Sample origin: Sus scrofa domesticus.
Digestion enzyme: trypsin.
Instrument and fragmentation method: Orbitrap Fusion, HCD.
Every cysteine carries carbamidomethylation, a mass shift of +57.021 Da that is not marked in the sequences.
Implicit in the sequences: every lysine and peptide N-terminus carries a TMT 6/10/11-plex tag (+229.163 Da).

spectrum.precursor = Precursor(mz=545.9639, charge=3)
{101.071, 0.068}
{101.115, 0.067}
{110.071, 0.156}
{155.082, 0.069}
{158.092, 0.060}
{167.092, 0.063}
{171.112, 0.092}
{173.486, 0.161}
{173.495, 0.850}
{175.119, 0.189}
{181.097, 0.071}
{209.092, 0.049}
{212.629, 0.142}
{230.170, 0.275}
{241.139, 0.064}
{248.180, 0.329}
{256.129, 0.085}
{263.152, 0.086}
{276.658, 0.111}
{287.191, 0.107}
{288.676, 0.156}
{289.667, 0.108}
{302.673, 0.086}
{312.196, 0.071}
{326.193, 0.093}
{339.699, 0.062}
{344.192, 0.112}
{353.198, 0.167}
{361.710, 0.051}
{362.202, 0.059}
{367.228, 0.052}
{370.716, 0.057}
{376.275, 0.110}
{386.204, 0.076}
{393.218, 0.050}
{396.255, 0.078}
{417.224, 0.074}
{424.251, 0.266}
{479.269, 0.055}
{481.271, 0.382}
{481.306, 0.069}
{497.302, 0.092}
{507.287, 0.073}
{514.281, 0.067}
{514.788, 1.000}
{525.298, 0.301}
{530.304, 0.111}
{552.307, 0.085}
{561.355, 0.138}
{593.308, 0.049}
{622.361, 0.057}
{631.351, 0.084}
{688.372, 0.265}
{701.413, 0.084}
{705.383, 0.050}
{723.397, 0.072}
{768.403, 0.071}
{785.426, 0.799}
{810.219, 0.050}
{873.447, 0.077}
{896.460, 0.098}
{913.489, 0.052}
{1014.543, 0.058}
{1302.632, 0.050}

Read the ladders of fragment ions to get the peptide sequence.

The precursor ion (m/z 545.9639, charge 3+) has a neutral mass of 1634.870 Da.

y ladder from the C-terminus, baseline water + proton = 19.018:
y1 175.119: +156.101 = R
y3 417.224: +242.105 = a gap that could be N + Q
y4 530.304: +113.080 = L/I
y5 631.351: +101.047 = T
y6 688.372: +57.021 = G
y7 785.426: +97.054 = P
y8 913.489: +128.063 = Q
Beyond the last y ion, up to the whole peptide (MH+): 722.39 = a stretch that the mass alone does not identify

b-ion ladder, read starting at the N-terminus, from a single proton (1.007):
b1 287.191: +286.184 = G with the terminal +229.16
b2 424.251: +137.060 = H
b3 525.298: +101.047 = T
b5 723.397: +198.099 = a gap that could be P + T

Sequence with mass gaps: GHT(198.099 Da)QPGTL(242.105 Da)R. Mass does not tell L from I, so L stands for either.

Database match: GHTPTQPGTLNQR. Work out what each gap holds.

Gap 198.099 -> PT (198.100)
Gap 242.105 -> NQ (242.102)
Total: 1634.869 Da calculated, 1634.870 Da from the precursor.

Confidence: almost certain
What each peak is: 175.119 y1; 417.224 y3; 530.304 y4; 631.351 y5; 688.372 y6; 785.426 y7; 393.218 y7++; 913.489 y8; 287.191 b1; 424.251 b2; 212.629 b2++; 525.298 b3; 263.152 b3++; 723.397 b5; 362.202 b5++; 158.092 y1-NH3; 768.403 y7-NH3; 896.460 y8-NH3; 507.287 b3-H2O; 302.673 b4-H2O++; 705.383 b5-H2O; 353.198 b5-H2O++; 396.255 a2; 497.302 a3; 155.082 internal PG; 256.129 internal PGT; 386.204 internal GTLN; 101.071 imm Q; 110.071 imm H; 230.170 whole tag